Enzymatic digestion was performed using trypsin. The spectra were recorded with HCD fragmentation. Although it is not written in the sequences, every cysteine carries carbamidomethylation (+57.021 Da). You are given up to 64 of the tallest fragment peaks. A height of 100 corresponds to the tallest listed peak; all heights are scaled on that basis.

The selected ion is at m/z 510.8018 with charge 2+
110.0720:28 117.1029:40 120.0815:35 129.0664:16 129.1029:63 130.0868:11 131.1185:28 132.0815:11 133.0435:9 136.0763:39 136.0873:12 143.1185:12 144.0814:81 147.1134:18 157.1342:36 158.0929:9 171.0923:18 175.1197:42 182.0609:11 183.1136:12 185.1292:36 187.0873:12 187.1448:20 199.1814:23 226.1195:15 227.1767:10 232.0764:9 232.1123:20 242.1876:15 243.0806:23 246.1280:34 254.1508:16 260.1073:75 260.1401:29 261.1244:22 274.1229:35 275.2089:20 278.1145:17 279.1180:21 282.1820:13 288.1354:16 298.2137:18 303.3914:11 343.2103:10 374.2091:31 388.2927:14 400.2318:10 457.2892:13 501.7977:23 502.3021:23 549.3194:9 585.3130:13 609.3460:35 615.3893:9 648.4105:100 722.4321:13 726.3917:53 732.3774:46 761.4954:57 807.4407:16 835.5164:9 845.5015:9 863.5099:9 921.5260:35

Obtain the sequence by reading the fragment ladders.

The precursor appears at m/z 510.8018 with charge 2+; its neutral mass is 1019.589 Da.

We read the y series from the C-terminus, starting from water plus a proton (19.018):
y1 147.1134: +128.0956 = K
y2 275.2089: +128.0955 = K
y3 388.2927: +113.0838 = L/I
y5 648.4105: +260.1178 = a gap that could be L/I + M(+15.99), or P + Y
y6 761.4954: +113.0849 = L/I
y7 921.5260: +160.0306 = C(+57.02)
Delta mass, final y ion to intact peptide (MH+): 99.07 = V

These steps get as far as VCL[gap 260.1178]LKK, leaving the gaps open. L stands for leucine or isoleucine, which have the same mass.

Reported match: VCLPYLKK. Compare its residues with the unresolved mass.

260.1178 Da is PY, whose residues add up to 260.116.
Total: 1019.584 Da calculated, 1019.589 Da from the precursor.

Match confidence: high
Fragment assignments: y1-H2O = 129.10, y1-NH3 = 130.09, C(cam) immonium = 133.04, Y immonium = 136.08, y1 = 147.11, a2 = 232.11, b2 = 260.11, y2 = 275.21, LPY internal = 374.21, y3 = 388.29, parent-H2O²⁺ = 501.80, PYLK internal = 502.30, y5 = 648.41, y6 = 761.50, y7 = 921.53